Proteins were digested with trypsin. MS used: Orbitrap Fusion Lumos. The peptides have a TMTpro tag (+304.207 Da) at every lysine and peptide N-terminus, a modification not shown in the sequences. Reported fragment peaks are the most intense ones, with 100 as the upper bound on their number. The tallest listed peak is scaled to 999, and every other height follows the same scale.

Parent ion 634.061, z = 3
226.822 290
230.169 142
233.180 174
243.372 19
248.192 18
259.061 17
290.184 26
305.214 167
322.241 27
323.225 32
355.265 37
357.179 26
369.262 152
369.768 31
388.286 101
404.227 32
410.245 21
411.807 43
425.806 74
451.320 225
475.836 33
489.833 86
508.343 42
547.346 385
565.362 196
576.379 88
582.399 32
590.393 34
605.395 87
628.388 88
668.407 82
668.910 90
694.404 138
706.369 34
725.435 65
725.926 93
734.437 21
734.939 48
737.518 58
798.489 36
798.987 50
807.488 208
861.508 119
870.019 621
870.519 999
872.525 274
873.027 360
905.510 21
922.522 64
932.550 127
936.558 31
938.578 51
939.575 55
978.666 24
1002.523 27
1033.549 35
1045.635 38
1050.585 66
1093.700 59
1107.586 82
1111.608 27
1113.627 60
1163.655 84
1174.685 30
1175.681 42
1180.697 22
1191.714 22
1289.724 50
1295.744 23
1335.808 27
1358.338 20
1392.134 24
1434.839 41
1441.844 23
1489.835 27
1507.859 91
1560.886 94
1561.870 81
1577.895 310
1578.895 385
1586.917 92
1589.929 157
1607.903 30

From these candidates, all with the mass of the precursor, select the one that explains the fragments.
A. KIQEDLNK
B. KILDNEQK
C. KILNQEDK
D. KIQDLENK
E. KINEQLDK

The answer is D. Count of matched b and y ions: 13 for A, 7 for B, 7 for C, 17 for D and 10 for E.

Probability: 0.99
Peak labels:
305.21 whole tag
357.18 IQD internal
369.26 b1++
425.81 b2++
451.32 y1
489.83 b3++
547.35 b4++
565.36 y2
628.39 precursor-NH3+++
668.41 b6++
668.91 b6++ isotope
694.40 y3
725.44 b7++
737.52 b1
807.49 y4
922.52 y5
978.67 b3
1033.55 y6-NH3
1050.59 y6
1093.70 b4
1163.66 y7
1335.81 b6